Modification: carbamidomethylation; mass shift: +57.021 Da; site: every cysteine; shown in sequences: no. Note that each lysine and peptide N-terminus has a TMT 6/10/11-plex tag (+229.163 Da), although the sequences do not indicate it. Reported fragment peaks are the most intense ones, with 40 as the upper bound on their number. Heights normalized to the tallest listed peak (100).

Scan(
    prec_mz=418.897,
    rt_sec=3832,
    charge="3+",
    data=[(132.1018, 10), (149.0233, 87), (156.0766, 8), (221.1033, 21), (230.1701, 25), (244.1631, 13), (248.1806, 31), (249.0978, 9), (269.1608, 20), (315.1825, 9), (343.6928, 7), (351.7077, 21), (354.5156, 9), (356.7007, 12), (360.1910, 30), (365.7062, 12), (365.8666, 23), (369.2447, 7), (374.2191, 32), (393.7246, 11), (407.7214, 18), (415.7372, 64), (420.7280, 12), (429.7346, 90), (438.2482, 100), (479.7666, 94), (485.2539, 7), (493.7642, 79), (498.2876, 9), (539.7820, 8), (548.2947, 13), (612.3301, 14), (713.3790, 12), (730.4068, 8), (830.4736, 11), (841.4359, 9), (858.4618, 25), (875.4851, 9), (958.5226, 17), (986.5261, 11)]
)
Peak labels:
132.1018: y1 +I
269.1608: y2 +H
315.1825: b3++ +REN
730.4068: b4 +T
365.7062: b4++
858.4618: b5 +Q
429.7346: b5++
986.5261: b6 +Q
493.7642: b6++
498.2876: b2-NH3
612.3301: b3-NH3
713.3790: b4-NH3
356.7007: b4-H2O++
841.4359: b5-NH3
420.7280: b5-H2O++
485.2539: b6-NH3++
830.4736: a5
958.5226: a6
230.1701: cleaved tag
Sequence: RENTQQHI, 99%
Chemical formula: C49[13C]4H88N17[15N]O17
Matched intensity: 39%
Cleavages seen: 5 of 7
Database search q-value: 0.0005
From protein: Cathepsin G (CTSG, P08311)
Protein positions: 82-89
Precursor neutral mass: 1253.669 Da

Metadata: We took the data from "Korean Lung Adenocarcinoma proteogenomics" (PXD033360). Material from Homo sapiens was analysed. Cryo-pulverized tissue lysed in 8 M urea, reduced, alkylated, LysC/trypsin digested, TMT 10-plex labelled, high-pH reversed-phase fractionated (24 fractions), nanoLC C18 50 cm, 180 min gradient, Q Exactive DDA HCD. Recorded for this sample: material: lung tissue; clinical group: never-smoker lung adenocarcinoma without EGFR or ALK alteration; extract: tryptic peptides, high-pH reversed-phase fraction, global proteome; fraction: 9. The proteins had been digested by trypsin. The mass spectrometer used was Q Exactive, with HCD as the fragmentation method.